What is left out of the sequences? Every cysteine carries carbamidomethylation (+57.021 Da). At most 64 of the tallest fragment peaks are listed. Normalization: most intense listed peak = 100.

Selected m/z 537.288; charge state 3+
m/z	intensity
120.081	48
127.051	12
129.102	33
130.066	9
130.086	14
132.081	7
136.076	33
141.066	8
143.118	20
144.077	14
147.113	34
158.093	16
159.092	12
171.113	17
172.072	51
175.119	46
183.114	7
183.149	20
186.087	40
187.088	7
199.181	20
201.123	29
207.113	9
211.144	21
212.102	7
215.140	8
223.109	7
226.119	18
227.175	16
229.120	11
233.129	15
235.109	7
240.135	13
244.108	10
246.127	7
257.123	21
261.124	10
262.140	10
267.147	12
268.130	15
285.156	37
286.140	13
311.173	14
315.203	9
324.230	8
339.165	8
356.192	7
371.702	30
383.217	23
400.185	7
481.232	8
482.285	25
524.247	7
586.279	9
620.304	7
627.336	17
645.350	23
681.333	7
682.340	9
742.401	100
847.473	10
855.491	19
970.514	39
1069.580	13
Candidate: NGLANAVDLPYVAHR
Probability: 0.99
Mods: none; Chemical formula: C71H112N22O21; Calculated monoisotopic mass: 1608.8372 Da; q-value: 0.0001; Source protein: Pept_C1 domain-containing protein (CELE_R07E3.1, Q21810); Location: 263-277; Protein's organism: Caenorhabditis elegans; Observed mass: 1608.842 Da
Fragment matches: [(742.401, "y6"), (172.072, "b2"), (175.119, "y1"), (186.087, "internal-AN"), (970.514, "y8"), (285.156, "b3"), (136.076, "Imm-Y"), (371.702, "y6 2+"), (201.123, "internal-DL-CO"), (482.285, "y4"), (383.217, "y3"), (645.350, "y5"), (257.123, "internal-ANA"), (211.144, "internal-LP"), (183.149, "internal-LP-CO"), (143.118, "internal-GL-CO"), (855.491, "y7"), (171.113, "internal-GL"), (158.093, "y1-NH3"), (268.130, "b3-NH3"), (233.129, "y4-NH3 2+"), (144.077, "a2"), (1069.580, "y9"), (286.140, "internal-AVD"), (267.147, "b3-H2O"), (229.120, "internal-DL"), (261.124, "internal-PY"), (339.165, "b4-NH3"), (356.192, "b4"), (187.088, "internal-AN isotope"), (524.247, "b6-NH3"), (400.185, "internal-NAVD")]

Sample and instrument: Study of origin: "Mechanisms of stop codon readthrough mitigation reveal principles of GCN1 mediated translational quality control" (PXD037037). Organisms in this study: Caenorhabditis elegans and Homo sapiens. The study examines how metazoan cells clear proteins made by stop codon readthrough into the 3′UTR, involving the BAG6 chaperone complex and the ribosome collision sensor GCN1. Proteomics covers affinity pull-downs (GFP-Trap interactome and mRNA pull-down of a YFP reporter) from C. elegans and samples from human HEK293 cells. Digestion protease: trypsin. The peptide ions were fragmented by HCD; the mass spectrometer was Q Exactive HF.